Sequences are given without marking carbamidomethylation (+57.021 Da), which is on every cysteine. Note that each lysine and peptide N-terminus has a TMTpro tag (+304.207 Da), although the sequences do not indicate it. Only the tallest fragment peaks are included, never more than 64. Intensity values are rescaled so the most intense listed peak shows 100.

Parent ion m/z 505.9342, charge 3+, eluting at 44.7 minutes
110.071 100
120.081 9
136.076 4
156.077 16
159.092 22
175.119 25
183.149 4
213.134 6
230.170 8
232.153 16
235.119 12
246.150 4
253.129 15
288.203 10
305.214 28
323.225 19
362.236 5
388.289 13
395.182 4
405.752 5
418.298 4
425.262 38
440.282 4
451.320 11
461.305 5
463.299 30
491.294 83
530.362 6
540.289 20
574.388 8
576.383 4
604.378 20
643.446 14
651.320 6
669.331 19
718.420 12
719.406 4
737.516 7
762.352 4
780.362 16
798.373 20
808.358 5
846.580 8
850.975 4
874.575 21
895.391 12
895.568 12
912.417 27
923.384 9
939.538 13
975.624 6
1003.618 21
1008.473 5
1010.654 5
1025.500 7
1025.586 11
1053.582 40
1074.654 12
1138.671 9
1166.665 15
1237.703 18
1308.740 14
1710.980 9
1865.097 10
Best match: WINEEDHLR
Match probability: 0.99
PTMs: only the fixed ones
Molecular formula: C61[13C]7H103N17[15N]2O20
Precursor mass error: +0.4 ppm
Intensity explained: 53%
Cleavages seen: 8 of 8
From protein: Creatine kinase B-type (Ckb, P07335)
Position in protein: 228-236
Protein's organism: Rattus norvegicus
Precursor neutral mass: 1514.781 Da
Specificity: one end was not made by the enzyme
Matched peaks: 175.119 [y(1)] | 288.203 [y(2)] | 425.262 [y(3)] | 213.134 [y(3)++] | 540.289 [y(4)] | 669.331 [y(5)] | 798.373 [y(6)] | 912.417 [y(7)] | 1025.500 [y(8)] | 491.294 [b(1)] | 604.378 [b(2)] | 718.420 [b(3)] | 651.320 [y(5)-H2O] | 780.362 [y(6)-H2O] | 895.391 [y(7)-NH3] | 1008.473 [y(8)-NH3] | 463.299 [a(1)] | 576.383 [a(2)] | 110.071 [imm(H)] | 159.092 [imm(W)] | 305.214 [whole tag]

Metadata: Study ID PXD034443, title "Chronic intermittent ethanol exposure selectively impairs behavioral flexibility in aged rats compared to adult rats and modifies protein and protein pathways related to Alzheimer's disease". The sample comes from Rattus norvegicus. Sample details: material: hippocampus; time: young adult (8 weeks old at start); tmt mix: ethanol gavage and water gavage rats; fraction: 18. The protease here was trypsin. The mass spectrometer used for acquisition was Q Exactive HF.